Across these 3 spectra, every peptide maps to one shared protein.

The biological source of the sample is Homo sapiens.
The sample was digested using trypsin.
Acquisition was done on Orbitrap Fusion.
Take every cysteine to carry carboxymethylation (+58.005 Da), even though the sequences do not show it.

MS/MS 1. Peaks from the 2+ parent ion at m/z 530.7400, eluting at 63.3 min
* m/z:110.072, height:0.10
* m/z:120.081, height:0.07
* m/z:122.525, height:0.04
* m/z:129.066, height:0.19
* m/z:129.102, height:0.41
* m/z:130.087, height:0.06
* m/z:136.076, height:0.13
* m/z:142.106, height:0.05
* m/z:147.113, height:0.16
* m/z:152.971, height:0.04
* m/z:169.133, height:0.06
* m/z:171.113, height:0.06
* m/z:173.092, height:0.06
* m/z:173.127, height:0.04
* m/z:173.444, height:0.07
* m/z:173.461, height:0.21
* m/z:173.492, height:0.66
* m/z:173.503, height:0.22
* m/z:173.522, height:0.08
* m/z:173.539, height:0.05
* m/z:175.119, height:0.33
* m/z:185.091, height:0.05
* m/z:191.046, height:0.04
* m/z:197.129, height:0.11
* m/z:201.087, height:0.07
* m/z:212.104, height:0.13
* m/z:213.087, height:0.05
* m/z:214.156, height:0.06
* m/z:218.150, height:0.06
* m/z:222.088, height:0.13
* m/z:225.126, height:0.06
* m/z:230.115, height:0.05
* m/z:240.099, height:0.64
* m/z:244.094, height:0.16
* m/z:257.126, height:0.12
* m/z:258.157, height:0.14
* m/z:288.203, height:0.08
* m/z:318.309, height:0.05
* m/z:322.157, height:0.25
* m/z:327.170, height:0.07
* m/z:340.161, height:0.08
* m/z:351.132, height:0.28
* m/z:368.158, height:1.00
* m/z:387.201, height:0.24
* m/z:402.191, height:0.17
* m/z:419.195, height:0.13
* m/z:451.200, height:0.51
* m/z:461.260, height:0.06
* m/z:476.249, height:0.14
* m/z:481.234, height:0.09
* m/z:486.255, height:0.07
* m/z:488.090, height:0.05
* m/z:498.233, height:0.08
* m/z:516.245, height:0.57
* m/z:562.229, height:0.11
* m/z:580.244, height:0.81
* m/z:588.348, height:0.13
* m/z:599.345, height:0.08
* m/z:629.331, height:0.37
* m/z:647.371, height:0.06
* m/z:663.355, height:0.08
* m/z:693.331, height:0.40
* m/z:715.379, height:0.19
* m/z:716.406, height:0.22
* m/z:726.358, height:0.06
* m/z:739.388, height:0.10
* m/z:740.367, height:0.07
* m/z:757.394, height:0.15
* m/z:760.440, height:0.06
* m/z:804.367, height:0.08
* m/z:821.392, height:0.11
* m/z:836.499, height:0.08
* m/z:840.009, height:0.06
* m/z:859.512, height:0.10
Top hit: (-17.03)-QQQLEEM(+15.99)R
Estimated probability: 99%
Identified fragments: 175.119 y1, 212.104 a2, 222.088 b2-H2O, 240.099 b2, 257.126 internal-QQ, 258.157 y2-CH4SO, 322.157 y2, 340.161 a3, 351.132 b3-NH3, 368.158 b3, 387.201 y3-CH4SO, 402.191 y6-H2O++, 451.200 y3, 516.245 y4-CH4SO, 562.229 y4-H2O, 580.244 y4, 629.331 y5-CH4SO, 693.331 y5, 804.367 y6-NH3, 821.392 y6

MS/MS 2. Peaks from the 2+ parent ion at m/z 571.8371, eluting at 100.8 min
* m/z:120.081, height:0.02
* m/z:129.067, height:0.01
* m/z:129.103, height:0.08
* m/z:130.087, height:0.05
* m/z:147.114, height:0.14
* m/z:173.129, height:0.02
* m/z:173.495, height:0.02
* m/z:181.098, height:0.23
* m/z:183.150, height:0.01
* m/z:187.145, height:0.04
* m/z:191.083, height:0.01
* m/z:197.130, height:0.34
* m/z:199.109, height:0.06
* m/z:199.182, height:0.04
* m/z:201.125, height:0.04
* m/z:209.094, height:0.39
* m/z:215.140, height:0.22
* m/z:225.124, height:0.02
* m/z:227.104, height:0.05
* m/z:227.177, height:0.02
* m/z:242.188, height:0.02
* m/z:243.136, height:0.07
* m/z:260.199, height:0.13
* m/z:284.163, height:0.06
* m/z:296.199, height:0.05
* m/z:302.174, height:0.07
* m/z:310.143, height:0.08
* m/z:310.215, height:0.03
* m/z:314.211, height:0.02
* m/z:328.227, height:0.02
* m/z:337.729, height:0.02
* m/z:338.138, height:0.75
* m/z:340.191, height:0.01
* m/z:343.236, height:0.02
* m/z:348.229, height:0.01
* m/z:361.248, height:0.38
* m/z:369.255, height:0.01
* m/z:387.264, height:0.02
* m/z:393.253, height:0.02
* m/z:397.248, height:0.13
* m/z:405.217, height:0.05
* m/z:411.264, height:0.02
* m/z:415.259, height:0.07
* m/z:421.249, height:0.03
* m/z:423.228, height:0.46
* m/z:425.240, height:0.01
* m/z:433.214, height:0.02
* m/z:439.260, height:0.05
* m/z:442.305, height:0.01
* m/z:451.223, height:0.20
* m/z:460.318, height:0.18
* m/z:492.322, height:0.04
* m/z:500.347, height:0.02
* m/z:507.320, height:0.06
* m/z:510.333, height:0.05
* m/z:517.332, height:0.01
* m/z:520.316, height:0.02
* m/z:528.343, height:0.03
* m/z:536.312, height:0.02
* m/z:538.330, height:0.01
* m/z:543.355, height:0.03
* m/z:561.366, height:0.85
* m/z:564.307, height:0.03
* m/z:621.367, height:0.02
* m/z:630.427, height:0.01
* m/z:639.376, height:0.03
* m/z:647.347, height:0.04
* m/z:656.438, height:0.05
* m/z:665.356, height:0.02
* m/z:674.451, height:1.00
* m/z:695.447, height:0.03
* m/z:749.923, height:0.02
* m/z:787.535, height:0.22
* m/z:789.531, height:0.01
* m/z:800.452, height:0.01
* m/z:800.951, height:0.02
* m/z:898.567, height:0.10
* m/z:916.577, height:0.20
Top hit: EPEIITVTLK
Estimated probability: 99%
Identified fragments: 129.103 y1-H2O, 130.087 y1-NH3, 147.114 y1, 173.129 internal-TV-CO, 187.145 internal-IT-CO, 197.130 internal-IT-H2O, 199.109 a2, 199.182 internal-II-CO, 201.125 internal-TV, 209.094 b2-H2O, 215.140 internal-IT, 225.124 internal-EI-H2O, 227.104 b2, 227.177 internal-II, 242.188 y2-H2O, 243.136 internal-EI, 260.199 y2, 284.163 internal-TVT-H2O, 296.199 internal-ITV-H2O, 302.174 internal-TVT, 310.215 internal-IIT-H2O, 314.211 internal-ITV, 328.227 internal-IIT, 337.729 y6++, 338.138 b3-H2O, 340.191 internal-PEI, 343.236 y3-H2O, 361.248 y3, 415.259 internal-ITVT, 442.305 y4-H2O, 451.223 b4-H2O, 460.318 y4, 507.320 y9++, 543.355 y5-H2O, 561.366 y5, 564.307 b5-H2O, 656.438 y6-H2O, 665.356 b6-H2O, 674.451 y6, 787.535 y7, 898.567 y8-H2O, 916.577 y8

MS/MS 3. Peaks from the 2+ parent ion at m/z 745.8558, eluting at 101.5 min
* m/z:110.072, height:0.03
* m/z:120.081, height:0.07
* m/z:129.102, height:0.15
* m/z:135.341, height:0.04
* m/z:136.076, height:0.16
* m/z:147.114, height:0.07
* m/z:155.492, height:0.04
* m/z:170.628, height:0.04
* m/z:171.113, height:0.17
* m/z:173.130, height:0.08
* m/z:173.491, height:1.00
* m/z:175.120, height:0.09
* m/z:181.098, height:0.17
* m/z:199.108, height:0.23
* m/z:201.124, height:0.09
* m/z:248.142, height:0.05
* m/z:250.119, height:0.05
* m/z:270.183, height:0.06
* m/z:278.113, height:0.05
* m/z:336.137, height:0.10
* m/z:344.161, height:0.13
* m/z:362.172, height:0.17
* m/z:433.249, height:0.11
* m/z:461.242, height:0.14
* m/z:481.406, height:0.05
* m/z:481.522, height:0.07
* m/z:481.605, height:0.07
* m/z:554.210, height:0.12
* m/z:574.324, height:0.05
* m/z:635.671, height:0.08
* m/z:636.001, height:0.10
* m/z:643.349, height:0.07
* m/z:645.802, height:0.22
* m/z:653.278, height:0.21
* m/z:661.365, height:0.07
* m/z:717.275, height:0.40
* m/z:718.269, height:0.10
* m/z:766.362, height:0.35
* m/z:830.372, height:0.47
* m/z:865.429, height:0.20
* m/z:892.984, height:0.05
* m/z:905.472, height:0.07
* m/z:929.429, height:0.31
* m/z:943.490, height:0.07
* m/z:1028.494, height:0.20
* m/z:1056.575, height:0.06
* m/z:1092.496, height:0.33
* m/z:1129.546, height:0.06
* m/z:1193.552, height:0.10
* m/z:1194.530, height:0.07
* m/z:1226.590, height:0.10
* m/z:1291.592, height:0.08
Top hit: LSPTYVLYM(+15.99)ACR
Estimated probability: 99%
Identified fragments: 136.076 Y immonium, 173.130 a2, 175.120 y1, 201.124 b2, 270.183 a3, 336.137 y2, 344.161 internal-PTY-H2O, 362.172 internal-PTY, 461.242 internal-PTYV, 554.210 y4, 574.324 internal-PTYVL, 643.349 b6-H2O, 645.802 y10++, 653.278 y5-CH4SO, 661.365 b6, 717.275 y5, 766.362 y6-CH4SO, 830.372 y6, 865.429 y7-CH4SO, 929.429 y7, 1028.494 y8-CH4SO, 1092.496 y8, 1129.546 y9-CH4SO, 1193.552 y9, 1226.590 y10-CH4SO

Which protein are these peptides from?
Afadin (AFDN, P55196).